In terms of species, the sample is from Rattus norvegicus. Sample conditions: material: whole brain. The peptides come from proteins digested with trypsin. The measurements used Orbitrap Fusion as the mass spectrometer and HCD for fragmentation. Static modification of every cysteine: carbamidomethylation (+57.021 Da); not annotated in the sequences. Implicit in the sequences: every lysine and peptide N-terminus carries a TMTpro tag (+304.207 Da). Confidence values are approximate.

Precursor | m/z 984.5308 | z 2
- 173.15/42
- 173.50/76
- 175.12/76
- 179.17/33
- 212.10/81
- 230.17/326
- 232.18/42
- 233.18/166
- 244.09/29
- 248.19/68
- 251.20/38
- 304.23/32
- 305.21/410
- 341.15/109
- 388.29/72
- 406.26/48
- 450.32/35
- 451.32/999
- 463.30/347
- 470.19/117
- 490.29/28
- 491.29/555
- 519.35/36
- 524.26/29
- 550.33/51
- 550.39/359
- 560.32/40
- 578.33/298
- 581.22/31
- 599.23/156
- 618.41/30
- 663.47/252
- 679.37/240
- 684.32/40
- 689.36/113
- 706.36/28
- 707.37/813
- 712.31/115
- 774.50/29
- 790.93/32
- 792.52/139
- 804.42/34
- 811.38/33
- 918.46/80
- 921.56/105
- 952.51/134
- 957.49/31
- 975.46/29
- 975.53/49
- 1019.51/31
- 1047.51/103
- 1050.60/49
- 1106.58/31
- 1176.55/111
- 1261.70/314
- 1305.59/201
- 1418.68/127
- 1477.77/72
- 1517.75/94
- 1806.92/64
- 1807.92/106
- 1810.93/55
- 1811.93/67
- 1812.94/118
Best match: WSEPNEEELVK (confidence 99%)
Mods: only the fixed ones
Monoisotopic mass: 1967.0497 Da
Explained intensity: 77%
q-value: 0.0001
Protein's organism: Rattus norvegicus
Neutral mass: 1967.047 Da
What each peak is: y1 = 451.32; b3 = 707.37; b1 = 491.29; whole tag = 305.21; y2 = 550.39; a1 = 463.30; y8 = 1261.70; b2 = 578.33; y3 = 663.47; a3 = 679.37; b8 = 1305.59; internal PNEEE = 599.23; y4 = 792.52; b9 = 1418.68; internal EPNE = 470.19; internal PNEEEL = 712.31; b3-H2O = 689.36; b7 = 1176.55; internal EPN = 341.15; y5 = 921.56; b6 = 1047.51; b10 = 1517.75; internal PN = 212.10; b5 = 918.46; y10 = 1477.77; a2 = 550.33; precursor-H2O++ = 975.53; y6 = 1050.60; b2-H2O = 560.32; b4 = 804.42; a6 = 1019.51; internal NE = 244.09; y4-H2O = 774.50